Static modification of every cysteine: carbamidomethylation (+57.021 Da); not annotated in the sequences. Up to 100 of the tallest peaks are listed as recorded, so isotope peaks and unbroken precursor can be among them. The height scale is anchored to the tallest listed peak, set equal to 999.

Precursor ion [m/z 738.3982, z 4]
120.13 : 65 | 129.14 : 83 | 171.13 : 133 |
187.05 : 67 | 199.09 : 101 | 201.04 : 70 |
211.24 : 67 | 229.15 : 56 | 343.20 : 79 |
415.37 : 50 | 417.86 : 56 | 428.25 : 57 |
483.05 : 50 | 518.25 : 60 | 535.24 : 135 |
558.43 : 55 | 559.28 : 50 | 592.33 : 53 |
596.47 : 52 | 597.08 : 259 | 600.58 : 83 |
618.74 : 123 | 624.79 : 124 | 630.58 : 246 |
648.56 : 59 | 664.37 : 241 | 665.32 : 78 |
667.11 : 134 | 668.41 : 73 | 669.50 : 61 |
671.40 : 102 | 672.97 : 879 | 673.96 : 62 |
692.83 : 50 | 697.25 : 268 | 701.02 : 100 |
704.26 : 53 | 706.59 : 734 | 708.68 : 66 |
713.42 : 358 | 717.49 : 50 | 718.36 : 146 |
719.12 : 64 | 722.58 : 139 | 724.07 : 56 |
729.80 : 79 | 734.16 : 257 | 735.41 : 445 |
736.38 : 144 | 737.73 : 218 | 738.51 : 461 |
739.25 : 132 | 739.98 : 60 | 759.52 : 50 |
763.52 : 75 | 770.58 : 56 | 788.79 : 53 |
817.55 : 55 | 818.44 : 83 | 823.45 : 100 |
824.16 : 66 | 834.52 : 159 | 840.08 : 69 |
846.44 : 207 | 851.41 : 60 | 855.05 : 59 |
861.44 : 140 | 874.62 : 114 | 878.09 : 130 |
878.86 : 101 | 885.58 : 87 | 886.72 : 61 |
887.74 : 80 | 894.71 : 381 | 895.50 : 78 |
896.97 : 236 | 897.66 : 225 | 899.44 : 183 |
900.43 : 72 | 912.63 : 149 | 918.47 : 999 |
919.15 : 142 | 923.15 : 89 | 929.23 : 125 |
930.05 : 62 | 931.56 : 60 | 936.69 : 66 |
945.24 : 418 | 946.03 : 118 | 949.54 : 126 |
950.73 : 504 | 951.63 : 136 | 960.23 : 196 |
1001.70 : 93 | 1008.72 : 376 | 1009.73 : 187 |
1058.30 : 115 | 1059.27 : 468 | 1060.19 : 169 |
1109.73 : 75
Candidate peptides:
#1 TPGNIEAIRPLRDGVIADIDVAEQM(ox)IK - almost certain, 99%
Elemental formula: C127H216N36O42S
Calculated monoisotopic mass: 2949.5594 Da
Precursor mass error: +1.5 ppm
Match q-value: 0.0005
Residues the ladder does not order: I5-L11, R12-D13, G14-A17, Q24-K27
Ion assignments:
129.14 → y1-H2O
171.13 → a2
199.09 → b2
518.25 → y4-NH3
535.24 → y4
630.58 → b18 3+
664.37 → y5
706.59 → b20 3+
718.36 → y6-NH3
734.16 → precursor-H2O 4+
735.41 → y6
736.38 → y6 isotope
759.52 → y14 2+
834.52 → y7
861.44 → y23 3+
887.74 → b17 2+
894.71 → y16 2+
899.44 → y24 3+
918.47 → y25 3+
931.56 → y8-H2O
945.24 → b18 2+
949.54 → y8
950.73 → y26 3+
1001.70 → b19 2+
1059.27 → b20 2+

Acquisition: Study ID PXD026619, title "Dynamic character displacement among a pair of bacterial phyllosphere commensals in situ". The study's record names Rhizobium sp. Leaf68 and Sphingomonas sp. Leaf257. Digest: trypsin. Measured on Orbitrap Fusion (HCD). Fragment m/z values are accurate only to about 0.5.